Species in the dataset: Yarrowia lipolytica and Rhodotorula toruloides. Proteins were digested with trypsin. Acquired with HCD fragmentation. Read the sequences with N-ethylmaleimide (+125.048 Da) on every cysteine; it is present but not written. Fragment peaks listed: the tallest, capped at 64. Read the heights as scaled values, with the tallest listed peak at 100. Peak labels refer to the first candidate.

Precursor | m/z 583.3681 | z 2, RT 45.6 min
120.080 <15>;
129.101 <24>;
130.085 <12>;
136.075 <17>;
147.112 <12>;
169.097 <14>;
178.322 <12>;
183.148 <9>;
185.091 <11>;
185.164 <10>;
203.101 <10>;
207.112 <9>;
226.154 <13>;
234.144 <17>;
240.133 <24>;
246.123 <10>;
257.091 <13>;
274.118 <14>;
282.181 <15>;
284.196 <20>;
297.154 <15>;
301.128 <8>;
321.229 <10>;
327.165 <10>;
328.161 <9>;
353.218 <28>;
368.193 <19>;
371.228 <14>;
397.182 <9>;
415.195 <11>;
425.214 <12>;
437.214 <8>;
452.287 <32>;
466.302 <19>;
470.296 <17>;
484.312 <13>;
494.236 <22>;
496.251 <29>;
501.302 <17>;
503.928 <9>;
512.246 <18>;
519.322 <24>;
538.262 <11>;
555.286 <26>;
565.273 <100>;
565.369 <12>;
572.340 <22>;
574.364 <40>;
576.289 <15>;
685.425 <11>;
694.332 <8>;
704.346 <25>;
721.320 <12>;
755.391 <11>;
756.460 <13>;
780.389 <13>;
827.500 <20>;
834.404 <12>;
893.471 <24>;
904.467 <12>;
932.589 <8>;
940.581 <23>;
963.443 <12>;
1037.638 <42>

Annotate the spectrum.
147.11 [y1 +K]; 234.14 [y2 +S]; 501.30 [y5 +GPL]; 572.34 [y6 +A]; 685.43 [y7 +I]; 756.46 [y8 +A]; 827.50 [y9 +A]; 940.58 [y10 +L]; 1037.64 [y11 +P]; 519.32 [y11^2+]; 226.15 [b2 +KP]; 932.59 [b10]; 129.10 [y1-H2O]; 130.09 [y1-NH3]; 321.23 [b3-H2O]; 353.22 [b8-NH3^2+]; 574.36 [precursor-H2O^2+]; 282.18 [internal PLA]; 466.30 [internal PLAAI]

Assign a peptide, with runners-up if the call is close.
1. KPLAAIAGPLSK [0.99]